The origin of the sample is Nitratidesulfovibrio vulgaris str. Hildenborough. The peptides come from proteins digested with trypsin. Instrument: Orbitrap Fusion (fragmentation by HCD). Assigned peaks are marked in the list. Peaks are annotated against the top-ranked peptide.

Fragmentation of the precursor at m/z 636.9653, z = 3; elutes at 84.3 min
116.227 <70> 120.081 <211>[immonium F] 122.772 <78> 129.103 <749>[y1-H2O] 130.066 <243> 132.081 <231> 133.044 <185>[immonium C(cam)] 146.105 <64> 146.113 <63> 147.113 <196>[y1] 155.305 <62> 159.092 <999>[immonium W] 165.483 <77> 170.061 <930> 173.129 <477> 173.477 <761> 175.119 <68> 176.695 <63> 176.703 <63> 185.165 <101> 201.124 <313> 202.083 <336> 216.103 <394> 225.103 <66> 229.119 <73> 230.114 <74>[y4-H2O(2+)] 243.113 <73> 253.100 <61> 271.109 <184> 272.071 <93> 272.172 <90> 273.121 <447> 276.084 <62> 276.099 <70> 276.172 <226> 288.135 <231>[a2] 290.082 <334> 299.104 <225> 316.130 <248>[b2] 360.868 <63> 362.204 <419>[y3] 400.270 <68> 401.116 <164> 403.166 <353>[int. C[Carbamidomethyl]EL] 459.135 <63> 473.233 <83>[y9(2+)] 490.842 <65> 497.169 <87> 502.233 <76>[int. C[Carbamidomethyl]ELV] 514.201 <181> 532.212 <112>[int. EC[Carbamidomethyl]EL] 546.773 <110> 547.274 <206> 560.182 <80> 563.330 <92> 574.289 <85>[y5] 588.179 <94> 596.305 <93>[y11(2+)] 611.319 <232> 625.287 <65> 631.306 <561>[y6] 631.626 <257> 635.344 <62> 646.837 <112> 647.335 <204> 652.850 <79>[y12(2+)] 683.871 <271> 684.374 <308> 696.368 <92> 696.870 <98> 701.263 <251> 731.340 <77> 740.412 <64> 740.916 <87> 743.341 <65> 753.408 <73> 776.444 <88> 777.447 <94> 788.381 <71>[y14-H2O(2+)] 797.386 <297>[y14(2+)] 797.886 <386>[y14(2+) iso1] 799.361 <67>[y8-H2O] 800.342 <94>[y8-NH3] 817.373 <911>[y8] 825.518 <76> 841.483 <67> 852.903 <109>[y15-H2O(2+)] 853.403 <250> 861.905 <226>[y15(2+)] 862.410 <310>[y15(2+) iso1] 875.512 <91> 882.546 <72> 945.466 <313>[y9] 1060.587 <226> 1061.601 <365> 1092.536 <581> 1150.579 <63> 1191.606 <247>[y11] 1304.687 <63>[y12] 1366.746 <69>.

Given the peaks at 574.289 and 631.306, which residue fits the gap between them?
Difference 57.017, in line with glycine (G) (residue mass 57.021).

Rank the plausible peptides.
WEC[Carbamidomethyl]ELVFKGEGPDSQK [99%]
Another precursor seems to contribute: SNAMLVAC[Carbamidomethyl]GGAVNVYKPR (3+), giving y1 175.12 | b2 202.08 | y2 272.17 | b3 273.12 | y3 400.27 | y4 563.33 | y6 776.44 | y7 875.51 | y10 1060.59